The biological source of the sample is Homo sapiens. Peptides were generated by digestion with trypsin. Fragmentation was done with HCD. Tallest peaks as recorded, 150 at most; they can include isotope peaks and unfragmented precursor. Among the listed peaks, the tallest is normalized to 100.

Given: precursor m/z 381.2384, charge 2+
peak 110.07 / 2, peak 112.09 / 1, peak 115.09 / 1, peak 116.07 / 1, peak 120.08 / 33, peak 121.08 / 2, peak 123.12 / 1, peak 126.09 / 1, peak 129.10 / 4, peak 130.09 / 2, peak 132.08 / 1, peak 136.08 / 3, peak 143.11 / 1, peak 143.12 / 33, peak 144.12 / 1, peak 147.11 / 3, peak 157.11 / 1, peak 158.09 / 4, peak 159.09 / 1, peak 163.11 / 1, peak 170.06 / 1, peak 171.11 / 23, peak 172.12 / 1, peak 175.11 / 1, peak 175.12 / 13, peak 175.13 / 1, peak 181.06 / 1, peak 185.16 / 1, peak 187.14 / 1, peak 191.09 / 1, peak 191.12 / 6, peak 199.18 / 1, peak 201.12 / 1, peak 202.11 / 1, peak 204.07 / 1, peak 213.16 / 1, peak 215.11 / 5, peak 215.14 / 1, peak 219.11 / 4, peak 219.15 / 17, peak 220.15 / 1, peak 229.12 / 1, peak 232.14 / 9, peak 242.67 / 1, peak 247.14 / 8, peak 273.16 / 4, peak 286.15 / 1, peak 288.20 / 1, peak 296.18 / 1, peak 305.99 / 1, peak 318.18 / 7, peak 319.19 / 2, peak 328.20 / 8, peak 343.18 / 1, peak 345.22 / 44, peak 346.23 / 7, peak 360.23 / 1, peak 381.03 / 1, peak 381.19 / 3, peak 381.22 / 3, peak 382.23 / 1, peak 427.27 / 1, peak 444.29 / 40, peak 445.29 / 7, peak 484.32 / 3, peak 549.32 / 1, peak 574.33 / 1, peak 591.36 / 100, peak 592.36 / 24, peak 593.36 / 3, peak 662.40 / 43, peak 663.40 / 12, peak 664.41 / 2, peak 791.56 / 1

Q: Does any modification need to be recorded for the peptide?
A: No modifications to list.

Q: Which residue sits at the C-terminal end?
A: Arginine, symbol R.

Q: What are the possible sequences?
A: VAFVLGR (prob. 99%)

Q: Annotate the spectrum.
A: y5 at 591.36 | y3 at 345.22 | y6 at 662.40 | y4 at 444.29 | a2 at 143.12 | immonium F at 120.08 | y5 M+1 at 592.36 | b2 at 171.11 | FV-CO internal at 219.15 | y1 at 175.12 | y6 M+1 at 663.40 | y2 at 232.14 | y3-NH3 at 328.20 | FV internal at 247.14 | b3 at 318.18 | y4 M+1 at 445.29 | y3 M+1 at 346.23 | AF-CO internal at 191.12 | y2-NH3 at 215.11 | y1-NH3 at 158.09 | AF internal at 219.11 | y5 M+2 at 593.36 | immonium F M+1 at 121.08 | y6 M+2 at 664.41 | b3 M+1 at 319.19 | FV-CO internal M+1 at 220.15 | VL-CO internal at 185.16 | y4-NH3 at 427.27 | a2 M+1 at 144.12 | y5^2 at 296.18 | y5-NH3 at 574.33 | b2 M+1 at 172.12 | FVL internal at 360.23 | y1-H2O at 157.11 | VL internal at 213.16 | immonium R-NH3 at 112.09

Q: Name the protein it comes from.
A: Period circadian protein homolog 1 (PER1, O15534), residues 452 to 458.

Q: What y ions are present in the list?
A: y1, y2, y3, y4, y5 and y6.

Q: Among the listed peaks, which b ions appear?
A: b2 and b3.